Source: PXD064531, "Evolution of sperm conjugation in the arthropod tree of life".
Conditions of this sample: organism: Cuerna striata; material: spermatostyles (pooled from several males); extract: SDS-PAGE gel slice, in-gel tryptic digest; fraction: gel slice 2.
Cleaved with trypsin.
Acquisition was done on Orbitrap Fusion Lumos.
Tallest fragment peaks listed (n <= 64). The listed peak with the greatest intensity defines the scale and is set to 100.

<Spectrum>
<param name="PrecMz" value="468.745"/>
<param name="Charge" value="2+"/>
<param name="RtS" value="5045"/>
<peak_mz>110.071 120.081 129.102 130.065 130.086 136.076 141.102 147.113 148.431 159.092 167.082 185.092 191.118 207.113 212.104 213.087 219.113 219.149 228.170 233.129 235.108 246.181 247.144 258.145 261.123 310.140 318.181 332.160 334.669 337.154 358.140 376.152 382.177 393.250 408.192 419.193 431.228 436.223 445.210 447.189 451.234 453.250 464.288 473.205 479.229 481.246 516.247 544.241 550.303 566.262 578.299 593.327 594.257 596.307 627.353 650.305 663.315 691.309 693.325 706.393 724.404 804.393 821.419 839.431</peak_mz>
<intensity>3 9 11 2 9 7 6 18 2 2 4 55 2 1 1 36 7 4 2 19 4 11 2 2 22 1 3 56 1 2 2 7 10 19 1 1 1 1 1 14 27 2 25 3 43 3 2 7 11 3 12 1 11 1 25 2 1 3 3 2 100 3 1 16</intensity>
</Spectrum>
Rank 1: PDPYAFVK (almost certain)
Mods: none | Molecular formula: C46H65N9O12 | Theoretical neutral mass: 935.4753 Da | Explained intensity: 85% | Backbone bonds with an ion: 7 of 7 | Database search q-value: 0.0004 | Protein: ADP/ATP translocase (g.14625, A0A1B6FIQ2) | Position in protein: 4-11
Assigned peaks:
* 120.081 = imm(F)
* 129.102 = y1-H2O
* 130.086 = y1-NH3
* 136.076 = imm(Y)
* 147.113 = y1
* 185.092 = a2
* 191.118 = int AF-CO
* 207.113 = int YA-CO
* 213.087 = b2
* 219.113 = int AF
* 219.149 = int FV-CO
* 228.170 = y2-H2O
* 233.129 = int PY-CO
* 235.108 = int YA
* 246.181 = y2
* 247.144 = int FV
* 261.123 = int PY
* 310.140 = b3
* 318.181 = int AFV
* 332.160 = int PYA
* 376.152 = int DPY
* 382.177 = int YAF
* 393.250 = y3
* 445.210 = a4
* 447.189 = int DPYA
* 464.288 = y4
* 473.205 = b4
* 479.229 = int PYAF
* 481.246 = int YAFV
* 516.247 = a5
* 544.241 = b5
* 578.299 = int PYAFV
* 627.353 = y5
* 663.315 = a6
* 691.309 = b6
* 724.404 = y6
* 821.419 = y7-H2O
* 839.431 = y7